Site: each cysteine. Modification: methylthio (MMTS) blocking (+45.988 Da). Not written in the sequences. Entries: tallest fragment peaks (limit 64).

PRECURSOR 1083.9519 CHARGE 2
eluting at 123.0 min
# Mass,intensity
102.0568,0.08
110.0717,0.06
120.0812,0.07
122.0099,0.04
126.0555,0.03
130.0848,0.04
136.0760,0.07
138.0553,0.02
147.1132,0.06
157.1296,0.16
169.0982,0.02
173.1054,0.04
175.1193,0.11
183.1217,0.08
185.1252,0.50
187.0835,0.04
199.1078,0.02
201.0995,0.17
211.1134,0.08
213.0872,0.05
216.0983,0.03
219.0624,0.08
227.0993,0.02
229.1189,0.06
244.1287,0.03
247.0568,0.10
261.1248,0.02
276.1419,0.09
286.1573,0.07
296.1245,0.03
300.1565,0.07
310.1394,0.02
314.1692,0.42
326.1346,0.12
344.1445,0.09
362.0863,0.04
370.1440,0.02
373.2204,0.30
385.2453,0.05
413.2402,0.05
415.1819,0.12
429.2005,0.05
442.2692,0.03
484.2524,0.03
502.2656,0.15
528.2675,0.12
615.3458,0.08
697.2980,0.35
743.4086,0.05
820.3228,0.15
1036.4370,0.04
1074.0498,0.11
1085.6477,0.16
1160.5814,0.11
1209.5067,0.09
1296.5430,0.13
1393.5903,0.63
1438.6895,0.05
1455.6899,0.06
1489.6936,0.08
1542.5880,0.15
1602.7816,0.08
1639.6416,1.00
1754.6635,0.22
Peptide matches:
#1 LAEVDPCPSEGCMQIEPTR [99%]
Modified residues: only the fixed ones; Molecular formula: C87H143N23O31S5; Calculated mass: 2165.8924 Da; Error: -1.4 ppm; Intensity explained: 71%; Cleavages seen: 13 of 18; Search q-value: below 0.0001
Explained peaks:
175.1193,y1
185.1252,b2
199.1078,internal PT
213.0872,internal DP
219.0624,internal PC-CO
229.1189,internal EV
247.0568,internal PC
300.1565,internal AEV
314.1692,b3
326.1346,internal EVD-H2O
344.1445,internal EVD
362.0863,internal DPC
373.2204,y3
385.2453,a4
413.2402,b4
415.1819,internal AEVD
484.2524,y4-H2O
502.2656,y4
528.2675,b5
615.3458,y5
697.2980,y12(2+)
743.4086,y6
820.3228,y14(2+)
1209.5067,y10
1296.5430,y11
1393.5903,y12
1542.5880,y13
1639.6416,y14
1754.6635,y15

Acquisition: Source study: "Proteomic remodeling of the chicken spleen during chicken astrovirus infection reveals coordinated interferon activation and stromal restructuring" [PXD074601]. Origin (species): Gallus gallus. The sample: strain: specific-pathogen-free White Leghorn; material: spleen; time: 4 days post-infection. Digestion protease: trypsin. What were the spectra measured on? Q Exactive.